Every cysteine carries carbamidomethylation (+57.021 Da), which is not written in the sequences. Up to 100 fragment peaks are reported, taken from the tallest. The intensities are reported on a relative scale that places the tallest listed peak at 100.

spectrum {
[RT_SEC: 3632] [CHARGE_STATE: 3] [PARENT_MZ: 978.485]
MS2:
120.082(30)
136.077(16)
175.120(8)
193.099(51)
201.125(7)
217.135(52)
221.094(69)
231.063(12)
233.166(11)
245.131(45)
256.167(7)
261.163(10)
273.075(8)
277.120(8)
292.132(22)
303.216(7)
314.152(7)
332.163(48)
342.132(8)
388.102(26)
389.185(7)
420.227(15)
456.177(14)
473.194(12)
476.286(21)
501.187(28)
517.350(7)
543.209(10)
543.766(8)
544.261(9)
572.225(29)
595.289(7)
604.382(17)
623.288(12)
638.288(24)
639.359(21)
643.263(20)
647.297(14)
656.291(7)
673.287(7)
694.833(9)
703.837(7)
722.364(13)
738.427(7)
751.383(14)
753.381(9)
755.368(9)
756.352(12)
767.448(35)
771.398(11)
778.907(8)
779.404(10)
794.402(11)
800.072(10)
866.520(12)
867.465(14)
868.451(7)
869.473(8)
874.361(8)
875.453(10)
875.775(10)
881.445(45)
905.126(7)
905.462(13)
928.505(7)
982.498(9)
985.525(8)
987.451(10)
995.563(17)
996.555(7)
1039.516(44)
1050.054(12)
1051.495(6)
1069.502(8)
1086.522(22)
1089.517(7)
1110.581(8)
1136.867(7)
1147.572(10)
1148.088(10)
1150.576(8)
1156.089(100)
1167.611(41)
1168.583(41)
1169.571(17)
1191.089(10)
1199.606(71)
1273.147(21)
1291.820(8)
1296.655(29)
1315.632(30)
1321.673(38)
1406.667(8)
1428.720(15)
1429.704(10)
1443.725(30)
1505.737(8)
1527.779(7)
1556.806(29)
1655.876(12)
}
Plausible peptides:
#1 GYAPFSPDENSLVLFEGDEVYSTIRK: near certain, 99%
Molecular formula: C133H197N31O44; Calculated monoisotopic mass: 2932.4131 Da; Backbone bonds with an ion: 20 of 25; Observed mass: 2932.433 Da
Peak annotations:
120.082: immonium F
136.077: immonium Y
193.099: a2
201.125: int(SL)
217.135: int(PF-CO)
221.094: b2
233.166: int(LF-CO)
245.131: int(PF)
261.163: int(LF)
277.120: int(FE)
292.132: b3
303.216: y2
332.163: int(YAP)
342.132: int(PDE)
389.185: b4
456.177: int(PDEN)
517.350: y4
543.209: int(PDENS)
595.289: a6
604.382: y5
623.288: b6
656.291: int(PDENSL)
673.287: int(PFSPDE)
722.364: y12++
767.448: y6
778.907: y13++
779.404: y13++ iso1
866.520: y7
881.445: y23+++
905.126: y24+++
905.462: y24+++ iso1
928.505: y16++
985.525: y17++
995.563: y8
1050.054: y18++
1110.581: y9
1147.572: y20-NH3++
1150.576: y10-NH3
1156.089: y20++
1167.611: y10
1191.089: y21-NH3++
1199.606: y21++
1273.147: y22++
1296.655: y11
1321.673: y23++
1429.704: y25-H2O++
1443.725: y12
1556.806: y13
1655.876: y14

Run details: Source organism: Homo sapiens. Digestion: trypsin. Fragmentation | HCD.